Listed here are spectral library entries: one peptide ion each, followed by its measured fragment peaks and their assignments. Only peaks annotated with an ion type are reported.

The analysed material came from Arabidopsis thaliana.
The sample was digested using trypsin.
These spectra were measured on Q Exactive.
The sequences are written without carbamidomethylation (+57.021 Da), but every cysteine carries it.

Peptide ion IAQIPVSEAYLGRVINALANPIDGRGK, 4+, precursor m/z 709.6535
1225.658 [52] = y12
1205.668 [433] = y23++
1107.608 [1000] = y21++
1099.096 [157] = y21-NH3++
1072.578 [70] = b10
1064.086 [100] = y20++
999.568 [190] = y19++
964.054 [122] = y18++
927.503 [150] = y9
856.467 [138] = y8
839.421 [32] = y8-NH3
804.119 [584] = y23+++
742.423 [255] = y7
532.283 [43] = y5
428.735 [41] = y8++
426.274 [31] = b4
417.249 [92] = y4
313.187 [251] = b3
Match confidence: 99%

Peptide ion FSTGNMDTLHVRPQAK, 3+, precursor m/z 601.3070
835.494 [472] = y7
827.924 [523] = y15++
818.910 [285] = y15-H2O++
784.413 [1000] = y14++
775.902 [132] = y14-NH3++
733.870 [831] = y13++
705.362 [188] = y12++
698.424 [288] = y6
648.349 [136] = y11++
599.361 [239] = y5
582.829 [232] = y10++
443.262 [123] = y4
418.254 [108] = y7++
Match confidence: 99%

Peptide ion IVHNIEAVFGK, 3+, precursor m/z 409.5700
877.478 [430] = y8
777.429 [235] = b7
706.389 [322] = b6
650.359 [348] = y6
632.340 [229] = y6-H2O
577.346 [633] = b5
464.256 [1000] = b4
450.273 [449] = y4
Match confidence: 99%

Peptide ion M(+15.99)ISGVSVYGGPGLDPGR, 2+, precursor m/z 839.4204
1417.715 [750] = y15
1330.685 [378] = y14
1174.590 [1000] = y12
1087.558 [280] = y11
988.487 [719] = y10
825.427 [360] = y9
768.404 [104] = y8
711.378 [147] = y7
573.267 [40] = b6-H2O
504.250 [75] = b5
476.254 [126] = a5
329.199 [703] = y3
Match confidence: 99%

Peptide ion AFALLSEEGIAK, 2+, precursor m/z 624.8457
1030.580 [608] = y10
959.541 [444] = y9
846.462 [1000] = y8
828.443 [68] = y8-H2O
733.375 [938] = y7
646.342 [144] = y6
629.316 [63] = y6-NH3
388.256 [181] = y4
Match confidence: 99%